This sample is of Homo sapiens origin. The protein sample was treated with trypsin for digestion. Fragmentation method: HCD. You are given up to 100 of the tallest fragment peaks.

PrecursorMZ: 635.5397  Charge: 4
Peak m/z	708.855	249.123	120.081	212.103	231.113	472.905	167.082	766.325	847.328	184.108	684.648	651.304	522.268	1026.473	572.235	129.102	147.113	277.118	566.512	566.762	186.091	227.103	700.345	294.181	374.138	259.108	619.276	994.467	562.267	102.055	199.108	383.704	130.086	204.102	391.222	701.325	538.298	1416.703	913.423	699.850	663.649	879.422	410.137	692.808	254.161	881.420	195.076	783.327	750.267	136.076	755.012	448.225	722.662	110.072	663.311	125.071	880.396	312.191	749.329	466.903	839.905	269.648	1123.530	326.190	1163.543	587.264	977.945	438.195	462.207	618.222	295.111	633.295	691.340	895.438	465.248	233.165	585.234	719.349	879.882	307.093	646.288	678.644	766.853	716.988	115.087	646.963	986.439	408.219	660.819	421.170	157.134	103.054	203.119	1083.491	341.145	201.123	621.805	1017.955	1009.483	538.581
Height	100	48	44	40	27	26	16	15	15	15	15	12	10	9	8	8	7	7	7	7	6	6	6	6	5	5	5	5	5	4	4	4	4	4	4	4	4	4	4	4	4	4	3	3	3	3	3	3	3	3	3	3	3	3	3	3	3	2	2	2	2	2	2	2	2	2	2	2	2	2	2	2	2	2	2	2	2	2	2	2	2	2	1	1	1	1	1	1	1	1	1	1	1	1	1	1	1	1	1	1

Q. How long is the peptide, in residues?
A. Its length is 21 residues.

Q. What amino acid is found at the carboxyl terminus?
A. K, that is, lysine.

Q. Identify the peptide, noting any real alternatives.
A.
* EFPNPEM[+15.9949]FDPRHFLDEGGNFK	0.99

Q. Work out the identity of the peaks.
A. 102.055 is a1, 110.072 is imm H, 120.081 is imm F, 129.102 is y1-H2O, 130.086 is y1-NH3, 147.113 is y1, 184.108 is PN-CO internal, 199.108 is PE-CO internal, 212.103 is PN internal, 227.103 is PE internal, 249.123 is a2, 254.161 is PR internal, 259.108 is b2-H2O, 277.118 is b2, 294.181 is y2, 295.111 is M[+15.9949]F internal, 341.145 is NPE internal, 374.138 is PEM[+15.9949] internal, 391.222 is PRH internal, 410.137 is M[+15.9949]FD internal, 438.195 is PNPE internal, 465.248 is y4, 472.905 is y12³⁺, 522.268 is y5, 566.512 is y19⁴⁺, 566.762 is y19⁴⁺+i, 585.234 is PNPEM[+15.9949] internal, 633.295 is y6-H2O, 651.304 is y6, 684.648 is y17³⁺, 699.850 is y12-H2O²⁺, 700.345 is y12-NH3²⁺, 708.855 is y12²⁺, 722.662 is y18³⁺, 749.329 is b19³⁺, 755.012 is y19³⁺, 839.905 is y14²⁺, 879.422 is y8, 881.420 is y15-CH4SO²⁺, 913.423 is y15²⁺, 977.945 is y16²⁺, 1017.955 is y17-NH3²⁺, 1083.491 is y18²⁺, 1163.543 is y10, 1416.703 is y12